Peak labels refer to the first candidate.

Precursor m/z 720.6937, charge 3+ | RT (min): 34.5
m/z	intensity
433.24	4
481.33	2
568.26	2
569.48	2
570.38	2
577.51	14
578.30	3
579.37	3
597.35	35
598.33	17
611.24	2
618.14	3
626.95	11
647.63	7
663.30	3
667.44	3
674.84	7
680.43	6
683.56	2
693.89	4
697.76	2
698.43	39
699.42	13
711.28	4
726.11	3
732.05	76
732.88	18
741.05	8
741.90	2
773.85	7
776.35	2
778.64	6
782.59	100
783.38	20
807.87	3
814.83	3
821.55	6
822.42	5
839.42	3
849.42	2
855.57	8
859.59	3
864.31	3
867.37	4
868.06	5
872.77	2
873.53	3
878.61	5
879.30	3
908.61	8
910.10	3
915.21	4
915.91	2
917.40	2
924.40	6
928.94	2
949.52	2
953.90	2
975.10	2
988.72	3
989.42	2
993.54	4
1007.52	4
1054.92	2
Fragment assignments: y3+ at 433.24; y9++ at 577.51; b6-H2O+ at 579.37; b6+ at 597.35; b6+ iso1 at 598.33; y10++ at 626.95; b7-H2O+ at 680.43; b7+ at 698.43; b7+ iso1 at 699.42; y12++ at 732.05; y6+ at 776.35; y13++ at 782.59; b9+ at 908.61
First choice: ALELGLTPIVC(cam)C(cam)GETLEER, probability 99%
Chemical formula: C91H154N24O32S2
Calculated mass: 2159.0602 Da
Precursor error: -0.4 ppm
Intensity explained: 61%
Cleavages seen: 6 of 18
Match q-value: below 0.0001
Residues whose order the peaks leave open: A1-L6, P8-I9, C11-G13, E14-L16, E17-R19

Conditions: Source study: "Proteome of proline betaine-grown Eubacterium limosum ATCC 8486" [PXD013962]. Taxonomy: Eubacterium limosum. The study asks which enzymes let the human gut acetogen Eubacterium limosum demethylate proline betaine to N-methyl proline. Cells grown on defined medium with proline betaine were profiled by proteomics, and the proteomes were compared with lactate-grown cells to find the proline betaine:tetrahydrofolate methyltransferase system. Sample details: strain: ATCC 8486; material: cells; medium: defined medium with 50 mM proline betaine; treatment: growth substrate proline betaine. Protease for the digest: trypsin. The mass spectrometer was Orbitrap Fusion. Expect fragment mass errors of up to 0.5 m/z.